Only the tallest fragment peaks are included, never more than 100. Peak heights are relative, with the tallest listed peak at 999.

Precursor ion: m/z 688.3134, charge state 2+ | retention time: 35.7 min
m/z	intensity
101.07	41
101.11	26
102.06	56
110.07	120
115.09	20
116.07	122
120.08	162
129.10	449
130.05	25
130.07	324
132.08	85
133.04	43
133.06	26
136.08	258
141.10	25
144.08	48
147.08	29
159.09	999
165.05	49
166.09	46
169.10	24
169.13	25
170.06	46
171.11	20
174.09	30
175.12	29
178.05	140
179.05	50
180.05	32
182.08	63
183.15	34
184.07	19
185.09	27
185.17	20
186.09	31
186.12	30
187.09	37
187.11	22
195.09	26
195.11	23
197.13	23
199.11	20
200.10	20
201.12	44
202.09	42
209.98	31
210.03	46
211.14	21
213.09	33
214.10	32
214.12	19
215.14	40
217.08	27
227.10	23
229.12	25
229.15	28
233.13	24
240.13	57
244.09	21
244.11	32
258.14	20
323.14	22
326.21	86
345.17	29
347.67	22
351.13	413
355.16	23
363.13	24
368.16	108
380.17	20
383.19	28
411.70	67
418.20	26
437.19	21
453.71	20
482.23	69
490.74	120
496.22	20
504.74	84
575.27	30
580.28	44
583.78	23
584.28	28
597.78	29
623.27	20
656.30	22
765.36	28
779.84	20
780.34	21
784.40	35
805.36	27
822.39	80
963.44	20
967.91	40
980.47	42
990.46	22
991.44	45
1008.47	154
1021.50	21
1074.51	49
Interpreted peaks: y1 +Y at 182.08, y2 +W at 368.16, b2 +KE at 258.14, b5 +QGH at 580.28, b6 2+ +N at 347.67, b7 +A at 765.36, b7 2+ at 383.19, b8 +G at 822.39, b8 2+ at 411.70, b9 +W at 1008.47, b9 2+ at 504.74, b10 2+ +W at 597.78, b2-H2O at 240.13, b8-NH3 at 805.36, b9-H2O at 990.46, b9-NH3 at 991.44, b9-NH3 2+ at 496.22, a1 at 101.11, a9 at 980.47, int(GHNA) at 380.17, int(QGHN) at 437.19, immonium Q at 101.07, immonium E at 102.06, immonium H at 110.07, immonium Y at 136.08, immonium W at 159.09
Candidate sequences: {"KEQGHNAGWWY": 0.99}
Modifications: none | Elemental formula: C64H82N18O17 | Mass error: +1.2 ppm | Bond coverage: 7 of 10 | Observed mass: 1374.612 Da | Order not fixed by the main ion series: K1-E2, Q3-H5

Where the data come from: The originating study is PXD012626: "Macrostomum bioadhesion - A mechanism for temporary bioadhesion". Sample species: Macrostomum lignano. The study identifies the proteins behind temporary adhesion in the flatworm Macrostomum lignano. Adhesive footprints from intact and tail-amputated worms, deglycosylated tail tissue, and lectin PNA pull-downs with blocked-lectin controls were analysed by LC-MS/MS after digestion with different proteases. Sample details: strain: DV1; material: tail tissue; extract: deglycosylated. The digest was prepared with Lys-N. Which instrument and fragmentation? Q Exactive and HCD.